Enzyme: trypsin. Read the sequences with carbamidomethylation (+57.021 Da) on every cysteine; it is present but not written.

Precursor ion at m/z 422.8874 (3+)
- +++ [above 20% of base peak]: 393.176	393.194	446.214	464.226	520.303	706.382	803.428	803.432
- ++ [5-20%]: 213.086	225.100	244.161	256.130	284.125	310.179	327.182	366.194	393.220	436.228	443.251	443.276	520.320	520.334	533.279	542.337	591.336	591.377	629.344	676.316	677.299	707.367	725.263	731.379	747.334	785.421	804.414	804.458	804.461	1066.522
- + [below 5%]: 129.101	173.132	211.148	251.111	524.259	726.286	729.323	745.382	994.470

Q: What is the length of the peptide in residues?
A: Number of residues: 12.

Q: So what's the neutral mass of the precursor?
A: 1265.640 Da, calculated as (m/z − 1.00728) × 3.

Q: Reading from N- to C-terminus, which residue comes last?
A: K = lysine.

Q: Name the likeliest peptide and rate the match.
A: HSPAAPDAPIYK, probability 0.99

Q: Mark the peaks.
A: b2 225.100; int. SPA 256.130; int. APD 284.125; y2 310.179; b4 393.194; y7-H2O++ 393.220; b5-H2O 446.214; b5 464.226; y4 520.320; b7 676.316; y6 706.382; b8-H2O 729.323; b8 747.334; y7-H2O 785.421; y7 803.428

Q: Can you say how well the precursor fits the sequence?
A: That is an error of -0.1 ppm, since the calculated m/z is 422.8874.